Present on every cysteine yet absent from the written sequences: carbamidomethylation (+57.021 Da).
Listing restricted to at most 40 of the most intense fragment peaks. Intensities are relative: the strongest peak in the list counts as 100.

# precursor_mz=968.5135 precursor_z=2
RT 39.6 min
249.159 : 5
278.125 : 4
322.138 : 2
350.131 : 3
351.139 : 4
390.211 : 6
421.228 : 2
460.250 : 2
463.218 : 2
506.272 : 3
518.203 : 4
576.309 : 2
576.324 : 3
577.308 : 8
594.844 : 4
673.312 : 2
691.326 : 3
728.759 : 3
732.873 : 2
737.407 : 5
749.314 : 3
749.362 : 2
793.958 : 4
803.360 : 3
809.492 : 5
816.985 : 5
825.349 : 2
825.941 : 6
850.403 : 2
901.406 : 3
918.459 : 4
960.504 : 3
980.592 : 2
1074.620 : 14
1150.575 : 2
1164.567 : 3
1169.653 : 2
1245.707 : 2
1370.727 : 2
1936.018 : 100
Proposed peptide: GEYILDGNPAPHDILAIK [very likely]
Elemental formula: C88H138N22O27
Monoisotopic mass: 1935.0102 Da
Matched intensity: 62%
Backbone bonds with an ion: 7 of 17
From protein: DNA-directed RNA polymerase subunit beta' (rpoC, Q57CP9)
Protein positions: 1202-1219
Measured neutral mass: 1935.012 Da
Fragment annotation: y(7) at 809.492, y(10) at 1074.620, y(11)²⁺ at 594.844, y(12) at 1245.707, y(14)²⁺ at 737.407, y(15)²⁺ at 793.958, b(3) at 350.131, b(4) at 463.218, b(5) at 576.309, b(6) at 691.326, b(6)-H2O at 673.312, a(3) at 322.138, precursor at 1936.018

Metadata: This one is from Brucella abortus. The sample: material: cell lysate; extract: Strep-tag affinity pull-down of MpcA (MagStrep XT beads). The peptides come from proteins digested with trypsin. The experiment used timsTOF Pro as its mass spectrometer.